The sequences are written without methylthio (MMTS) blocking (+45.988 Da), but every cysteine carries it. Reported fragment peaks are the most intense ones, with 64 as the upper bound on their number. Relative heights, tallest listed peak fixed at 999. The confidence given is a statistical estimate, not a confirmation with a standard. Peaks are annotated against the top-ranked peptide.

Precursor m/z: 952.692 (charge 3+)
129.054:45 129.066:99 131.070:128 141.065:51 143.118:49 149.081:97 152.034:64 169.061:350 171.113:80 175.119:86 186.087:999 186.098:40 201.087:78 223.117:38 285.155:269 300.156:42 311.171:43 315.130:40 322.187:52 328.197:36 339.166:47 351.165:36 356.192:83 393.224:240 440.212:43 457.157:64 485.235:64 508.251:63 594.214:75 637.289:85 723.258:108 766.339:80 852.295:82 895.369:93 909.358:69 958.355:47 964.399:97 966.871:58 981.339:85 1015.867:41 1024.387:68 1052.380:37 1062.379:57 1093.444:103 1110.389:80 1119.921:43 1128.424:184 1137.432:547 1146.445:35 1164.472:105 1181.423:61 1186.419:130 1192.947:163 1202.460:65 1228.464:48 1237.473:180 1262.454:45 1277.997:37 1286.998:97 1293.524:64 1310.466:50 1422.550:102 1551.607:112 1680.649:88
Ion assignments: 175.119 = y1 +R; 322.187 = y2 +F; 393.224 = y3 +A; 508.251 = y4 +D; 637.289 = y5 +E; 766.339 = y6 +E; 895.369 = y7 +E; 1062.379 = y8 +S(ph); 1262.454 = y10 +AE; 1015.867 = y16++; 1186.419 = y19++ +PED; 186.087 = b2 +GQ; 285.155 = b3 +V; 356.192 = b4 +A; 485.235 = b5 +E; 981.339 = b17++; 1110.389 = b19++ +EE; 964.399 = y8-H3PO4; 1093.444 = y9-H3PO4; 1164.472 = y10-H3PO4; 1293.524 = y11-H3PO4; 1551.607 = y13-H3PO4; 1680.649 = y14-H3PO4; 909.358 = y15-H3PO4++; 966.871 = y16-H3PO4++; 1024.387 = y17-H3PO4++; 1137.432 = y19-H3PO4++; 1237.473 = y21-H3PO4++; 1286.998 = y22-H3PO4++; 169.061 = b2-NH3; 339.166 = b4-NH3; 328.197 = a4; 143.118 = internal VA-CO; 171.113 = internal VA; 201.087 = internal AE; 300.156 = internal VAE; 457.157 = internal PEDD; 594.214 = internal PEDDH; 723.258 = internal PEDDHE
Potential peptides:
1. GQVAEPEDDHEEEEAES(ph)EEEDAFR (99%)
Modifications: phosphorylation on S17 | Molecular formula: C112H163N30O56P | Explained intensity: 75% | Backbone bonds with an ion: 14 of 23

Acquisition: The sample is from Marchantia polymorpha. enzyme=trypsin. Tandem mass spectra were obtained on Orbitrap Exploris 480 by means of HCD fragmentation.